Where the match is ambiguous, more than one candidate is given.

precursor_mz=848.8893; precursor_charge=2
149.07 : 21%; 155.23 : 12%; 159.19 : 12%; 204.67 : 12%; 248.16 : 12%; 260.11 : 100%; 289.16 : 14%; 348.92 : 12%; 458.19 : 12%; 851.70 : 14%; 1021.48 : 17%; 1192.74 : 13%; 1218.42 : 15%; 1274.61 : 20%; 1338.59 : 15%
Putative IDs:
1. MQVSETC(+57.02)TGPM(+15.99)LQAK - tentative, 60%
Neutral mass: 1695.764 Da
Annotation: b2 at 260.11; y9 at 1021.48; y12 at 1338.59

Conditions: Enzymatic digestion was performed using trypsin. Acquired on Q Exactive.